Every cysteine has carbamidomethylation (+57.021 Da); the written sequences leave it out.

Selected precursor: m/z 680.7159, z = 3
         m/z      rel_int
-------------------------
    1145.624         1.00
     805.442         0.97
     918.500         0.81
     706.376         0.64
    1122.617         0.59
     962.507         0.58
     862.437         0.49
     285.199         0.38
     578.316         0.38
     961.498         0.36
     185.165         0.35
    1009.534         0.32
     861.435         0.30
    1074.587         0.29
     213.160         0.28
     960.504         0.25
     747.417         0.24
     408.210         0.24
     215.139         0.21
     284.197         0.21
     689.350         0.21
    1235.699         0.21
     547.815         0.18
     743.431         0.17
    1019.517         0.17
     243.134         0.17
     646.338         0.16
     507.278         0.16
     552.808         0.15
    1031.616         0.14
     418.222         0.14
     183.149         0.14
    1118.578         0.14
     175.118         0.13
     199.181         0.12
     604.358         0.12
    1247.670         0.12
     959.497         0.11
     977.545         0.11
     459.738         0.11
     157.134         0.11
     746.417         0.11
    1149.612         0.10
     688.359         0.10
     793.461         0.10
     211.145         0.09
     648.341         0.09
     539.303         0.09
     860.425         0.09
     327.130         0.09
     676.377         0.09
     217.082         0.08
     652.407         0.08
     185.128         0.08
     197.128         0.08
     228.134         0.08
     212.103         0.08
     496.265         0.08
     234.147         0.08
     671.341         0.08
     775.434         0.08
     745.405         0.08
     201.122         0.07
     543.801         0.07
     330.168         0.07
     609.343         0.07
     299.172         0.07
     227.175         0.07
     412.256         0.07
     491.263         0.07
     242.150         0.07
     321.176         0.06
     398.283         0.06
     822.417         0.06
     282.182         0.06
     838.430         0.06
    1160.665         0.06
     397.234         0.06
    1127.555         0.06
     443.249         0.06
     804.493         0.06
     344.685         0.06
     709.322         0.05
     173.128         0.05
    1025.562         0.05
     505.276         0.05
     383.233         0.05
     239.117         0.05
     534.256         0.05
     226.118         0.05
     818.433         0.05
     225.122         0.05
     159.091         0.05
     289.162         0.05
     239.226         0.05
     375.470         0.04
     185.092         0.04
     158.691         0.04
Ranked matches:
  K[+27.9949]KPAGPSVSELIVQAVSSSK - 25%
  [+27.9949]-KKPAGPSVSELIVQAVSSSK - 20%
  KKPAGPS[+27.9949]VSELIVQAVSSSK - 10%
  KK[+27.9949]PAGPSVSELIVQAVSSSK - 10%
Precursor neutral mass: 2039.126 Da
Assigned peaks, taking the likeliest candidate: 226.118 int. PAG | 234.147 y2 | 299.172 int. VQA | 321.176 y3 | 330.168 int. SEL | 344.685 y7-H2O²⁺ | 397.234 b8²⁺ | 408.210 y4 | 412.256 int. IVQA | 443.249 int. SELI | 496.265 b10-H2O²⁺ | 505.276 b10²⁺ | 507.278 y5 | 552.808 b11-H2O²⁺ | 578.316 y6 | 609.343 b12-H2O²⁺ | 676.377 b7-H2O | 688.359 y7-H2O | 689.350 y7-NH3 | 706.376 y7 | 793.461 b8 | 805.442 y8 | 1009.534 b10 | 1031.616 y10 | 1122.617 b11 | 1160.665 y11 | 1235.699 b12

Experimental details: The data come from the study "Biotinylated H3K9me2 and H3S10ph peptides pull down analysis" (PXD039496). This one is from Mus musculus. Conditions of this sample: strain: EGFP-SSC cell line; material: spermatogonial stem cell lysate; treatment: H3K9me2 peptide bait; time: 48 h differentiation co-culture; extract: biotin-streptavidin peptide pull-down, on-bead digest. Protein cleavage by trypsin. Acquisition instrument: Orbitrap Fusion Lumos. Peaks come from MaxQuant's processed lists, in which most multiply charged fragments are given as 1+.